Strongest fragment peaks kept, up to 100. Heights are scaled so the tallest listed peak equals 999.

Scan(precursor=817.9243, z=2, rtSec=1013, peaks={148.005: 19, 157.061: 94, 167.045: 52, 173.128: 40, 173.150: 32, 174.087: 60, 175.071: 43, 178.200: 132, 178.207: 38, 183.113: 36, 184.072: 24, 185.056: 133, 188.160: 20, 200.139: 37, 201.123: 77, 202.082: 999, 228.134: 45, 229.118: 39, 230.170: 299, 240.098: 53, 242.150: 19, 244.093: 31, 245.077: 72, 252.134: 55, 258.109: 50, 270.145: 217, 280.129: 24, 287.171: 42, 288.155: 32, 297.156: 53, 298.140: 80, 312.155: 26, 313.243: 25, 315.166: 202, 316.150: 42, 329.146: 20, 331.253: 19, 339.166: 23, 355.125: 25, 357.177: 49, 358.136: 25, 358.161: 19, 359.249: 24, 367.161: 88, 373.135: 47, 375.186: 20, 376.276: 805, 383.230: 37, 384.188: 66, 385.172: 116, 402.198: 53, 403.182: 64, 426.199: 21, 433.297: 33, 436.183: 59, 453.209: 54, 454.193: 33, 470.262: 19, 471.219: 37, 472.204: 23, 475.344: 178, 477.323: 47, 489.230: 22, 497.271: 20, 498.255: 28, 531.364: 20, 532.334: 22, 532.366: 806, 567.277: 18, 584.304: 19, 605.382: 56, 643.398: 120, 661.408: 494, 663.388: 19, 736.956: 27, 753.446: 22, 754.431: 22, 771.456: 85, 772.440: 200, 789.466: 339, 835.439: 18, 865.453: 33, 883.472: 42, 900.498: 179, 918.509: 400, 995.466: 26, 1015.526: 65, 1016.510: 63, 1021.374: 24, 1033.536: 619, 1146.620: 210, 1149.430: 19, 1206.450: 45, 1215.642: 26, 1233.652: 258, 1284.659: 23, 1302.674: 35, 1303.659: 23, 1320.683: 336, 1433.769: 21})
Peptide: SNISSLDEQEGVK(+229.16)
Est. probability: 99%
Molecular formula: C65[13C]4H116N17[15N]O27
Calculated monoisotopic mass: 1633.8362 Da
Precursor error: -1.3 ppm
Explained intensity: 85%
Residues whose order the peaks leave open: S1-N2
Fragment assignments: 376.276 = y1+; 475.344 = y2+; 532.366 = y3+; 661.408 = y4+; 789.466 = y5+; 918.509 = y6+; 1033.536 = y7+; 1146.620 = y8+; 1233.652 = y9+; 1320.683 = y10+; 1433.769 = y11+; 202.082 = b2+; 315.166 = b3+; 402.198 = b4+; 489.230 = b5+; 359.249 = y1-NH3+; 643.398 = y4-H2O+; 771.456 = y5-H2O+; 772.440 = y5-NH3+; 900.498 = y6-H2O+; 1015.526 = y7-H2O+; 1016.510 = y7-NH3+; 1215.642 = y9-H2O+; 1302.674 = y10-H2O+; 1303.659 = y10-NH3+; 184.072 = b2-H2O+; 185.056 = b2-NH3+; 297.156 = b3-H2O+; 298.140 = b3-NH3+; 384.188 = b4-H2O+; 385.172 = b4-NH3+; 471.219 = b5-H2O+; 472.204 = b5-NH3+; 584.304 = b6-H2O+; 174.087 = a2+; 287.171 = a3+; 157.061 = internal SS-H2O; 173.128 = internal IS-CO; 175.071 = internal SS; 183.113 = internal IS-H2O; 200.139 = internal NI-CO; 201.123 = internal IS; 228.134 = internal NI; 229.118 = internal LD; 240.098 = internal EQ-H2O; 245.077 = internal DE; 258.109 = internal EQ; 270.145 = internal ISS-H2O; 288.155 = internal ISS; 316.150 = internal SLD; 355.125 = internal DEQ-H2O; 358.161 = internal LDE; 373.135 = internal DEQ; 403.182 = internal SSLD; 230.170 = intact tag

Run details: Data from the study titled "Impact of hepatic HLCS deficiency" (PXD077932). The sample was taken from Mus musculus. Protease for the digest: trypsin. Fragmentation was carried out by HCD, with Orbitrap Fusion Lumos as the instrument.